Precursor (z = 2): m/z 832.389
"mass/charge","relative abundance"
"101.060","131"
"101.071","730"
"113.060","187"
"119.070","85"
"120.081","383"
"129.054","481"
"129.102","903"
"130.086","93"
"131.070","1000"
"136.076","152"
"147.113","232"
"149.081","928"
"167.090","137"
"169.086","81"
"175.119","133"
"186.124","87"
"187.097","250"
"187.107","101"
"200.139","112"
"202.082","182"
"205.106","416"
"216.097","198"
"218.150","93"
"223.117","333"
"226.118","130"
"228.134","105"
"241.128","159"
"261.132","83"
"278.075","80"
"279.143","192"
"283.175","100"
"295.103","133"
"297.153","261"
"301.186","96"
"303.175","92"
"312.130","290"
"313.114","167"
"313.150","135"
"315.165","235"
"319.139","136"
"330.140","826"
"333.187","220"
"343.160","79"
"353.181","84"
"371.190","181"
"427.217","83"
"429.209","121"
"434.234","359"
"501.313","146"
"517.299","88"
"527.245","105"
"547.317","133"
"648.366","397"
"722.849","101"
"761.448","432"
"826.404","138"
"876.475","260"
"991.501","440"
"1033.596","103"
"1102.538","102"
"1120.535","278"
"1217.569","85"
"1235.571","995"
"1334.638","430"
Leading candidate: NSQVDEDDITLTASR
Reliability: 99%
Monoisotopic mass: 1662.7697 Da
Intensity explained: 45%
Organism: Mus musculus
Residues whose order the peaks leave open: N1-S2, A13-S14
Ion assignments: 1235.571 y11, 330.140 b3, 101.071 Q immonium, 991.501 y9, 761.448 y7, 1334.638 y12, 648.366 y6, 434.234 y4, 312.130 b3-H2O, 1120.535 y10, 297.153 int. SQV-H2O, 876.475 y8, 315.165 int. SQV, 333.187 y3, 202.082 b2, 313.114 b3-NH3, 175.119 y1, 547.317 y5, 429.209 b4, 1102.538 y10-H2O, 722.849 y13-H2O++, 1217.569 y11-H2O, 343.160 int. QVD

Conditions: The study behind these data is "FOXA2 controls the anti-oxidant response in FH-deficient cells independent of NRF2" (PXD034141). Origin (species): Mus musculus. Sample details: strain: Fh1fl/fl cell line; material: cells; genotype: wild type (Fh1 floxed); time: 48 hours culture; extract: RIME immunoprecipitation, on-bead tryptic digest. The protease used was trypsin. Fragmentation: HCD; instrument: Q Exactive HF.